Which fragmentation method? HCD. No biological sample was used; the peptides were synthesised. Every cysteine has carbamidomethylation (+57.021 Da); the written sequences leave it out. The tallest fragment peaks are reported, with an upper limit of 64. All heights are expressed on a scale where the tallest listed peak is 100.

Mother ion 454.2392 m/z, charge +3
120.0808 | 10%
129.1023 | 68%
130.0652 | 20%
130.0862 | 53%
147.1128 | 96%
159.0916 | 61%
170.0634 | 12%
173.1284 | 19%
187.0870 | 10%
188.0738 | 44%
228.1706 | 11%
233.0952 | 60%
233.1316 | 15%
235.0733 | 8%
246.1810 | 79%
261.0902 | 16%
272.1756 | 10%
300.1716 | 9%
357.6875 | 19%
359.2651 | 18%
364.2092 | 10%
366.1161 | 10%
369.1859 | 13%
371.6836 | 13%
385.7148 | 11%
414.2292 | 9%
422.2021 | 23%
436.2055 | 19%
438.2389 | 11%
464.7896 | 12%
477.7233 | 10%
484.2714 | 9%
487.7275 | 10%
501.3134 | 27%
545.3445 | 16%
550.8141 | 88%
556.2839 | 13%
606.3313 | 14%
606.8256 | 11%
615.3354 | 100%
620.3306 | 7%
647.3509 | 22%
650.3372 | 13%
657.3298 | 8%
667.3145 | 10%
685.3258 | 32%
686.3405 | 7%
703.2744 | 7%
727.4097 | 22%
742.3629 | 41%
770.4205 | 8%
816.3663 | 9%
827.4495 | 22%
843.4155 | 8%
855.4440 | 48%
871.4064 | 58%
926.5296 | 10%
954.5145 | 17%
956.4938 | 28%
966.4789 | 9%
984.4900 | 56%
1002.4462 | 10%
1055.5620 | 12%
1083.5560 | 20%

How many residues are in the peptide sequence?
It has 11 residues.

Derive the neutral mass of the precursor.
Computed: 1359.696 Da. Method: (m/z − 1.00728) × 3.

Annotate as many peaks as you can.
129.10 y1-H2O, 130.09 y1-NH3, 147.11 y1, 159.09 immonium W, 228.17 y2-H2O, 233.10 a2, 246.18 y2, 261.09 b2, 272.18 int(IW-CO), 300.17 int(IW), 359.27 y3, 464.79 y7++, 545.34 y4, 550.81 y9++, 606.33 y10-H2O++, 606.83 y10-NH3++, 615.34 y10++, 816.37 b7, 1002.45 b8

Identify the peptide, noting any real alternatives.
MEGDRNIWIVK, probability 0.99

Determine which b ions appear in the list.
b2, b7 and b8.